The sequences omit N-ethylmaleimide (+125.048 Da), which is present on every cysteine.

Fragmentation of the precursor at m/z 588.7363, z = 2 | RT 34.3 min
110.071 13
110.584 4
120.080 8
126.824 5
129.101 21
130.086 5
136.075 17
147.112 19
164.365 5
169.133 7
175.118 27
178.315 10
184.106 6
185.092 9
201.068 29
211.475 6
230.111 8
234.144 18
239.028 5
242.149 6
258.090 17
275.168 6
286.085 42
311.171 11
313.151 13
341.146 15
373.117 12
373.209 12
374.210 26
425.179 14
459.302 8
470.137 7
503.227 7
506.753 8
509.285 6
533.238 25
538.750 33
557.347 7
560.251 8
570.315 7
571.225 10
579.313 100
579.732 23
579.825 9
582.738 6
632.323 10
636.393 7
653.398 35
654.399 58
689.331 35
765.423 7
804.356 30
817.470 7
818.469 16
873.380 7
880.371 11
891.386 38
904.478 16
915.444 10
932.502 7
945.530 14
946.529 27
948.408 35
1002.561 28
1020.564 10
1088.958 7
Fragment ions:
129.101 → y1-H2O
130.086 → y1-NH3
147.112 → y1
201.068 → a1
234.144 → y2
258.090 → a2
286.085 → b2
373.117 → b3
470.137 → b4-H2O
533.238 → y4
579.732 → precursor-H2O++
689.331 → y6
804.356 → y7
873.380 → y8-H2O
891.386 → y8
948.408 → y9
Best candidate: CGSDGVCASK (prob. 99%)
PTMs: only the fixed ones
Theoretical neutral mass: 1175.4587 Da
Mass error: -0.6 ppm
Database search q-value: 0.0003
Neutral mass: 1175.458 Da

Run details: The study covers Yarrowia lipolytica and Rhodotorula toruloides. Enzymatic digestion was performed using trypsin. Which fragmentation method? HCD.